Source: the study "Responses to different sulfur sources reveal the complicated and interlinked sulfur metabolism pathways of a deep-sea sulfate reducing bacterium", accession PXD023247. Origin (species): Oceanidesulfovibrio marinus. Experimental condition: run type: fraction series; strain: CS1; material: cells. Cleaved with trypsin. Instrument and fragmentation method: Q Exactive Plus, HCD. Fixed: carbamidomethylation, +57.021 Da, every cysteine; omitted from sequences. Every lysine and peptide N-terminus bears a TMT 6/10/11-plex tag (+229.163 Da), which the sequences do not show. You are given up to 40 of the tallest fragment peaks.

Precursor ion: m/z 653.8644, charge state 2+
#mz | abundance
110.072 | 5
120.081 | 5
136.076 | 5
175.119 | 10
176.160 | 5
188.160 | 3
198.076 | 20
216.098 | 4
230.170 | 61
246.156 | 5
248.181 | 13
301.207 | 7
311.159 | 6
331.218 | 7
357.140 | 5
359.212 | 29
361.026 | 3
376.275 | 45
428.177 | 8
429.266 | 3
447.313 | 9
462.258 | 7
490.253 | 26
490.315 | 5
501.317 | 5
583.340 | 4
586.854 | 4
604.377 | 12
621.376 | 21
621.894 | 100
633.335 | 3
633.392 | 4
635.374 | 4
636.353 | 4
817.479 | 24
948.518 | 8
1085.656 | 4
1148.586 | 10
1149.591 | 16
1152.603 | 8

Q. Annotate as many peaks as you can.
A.
ion	m/z
cleaved tag	230.170
a1	331.218
b1	359.212
y1	376.275
y2	447.313
a2	462.258
b2	490.253
y3	633.392
y5	817.479
y6	948.518

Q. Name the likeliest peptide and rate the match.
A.
- EMPSWAK: near certain, 99%

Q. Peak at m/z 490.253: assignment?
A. The ion observed at m/z 490.253 is b2. It represents the first 2 residues (EM), charge 1+.

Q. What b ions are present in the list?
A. b1 and b2.

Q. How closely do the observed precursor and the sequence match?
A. Error -1.1 ppm vs. calculated m/z 653.8651.

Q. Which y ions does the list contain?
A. y1, y2, y3, y5 and y6.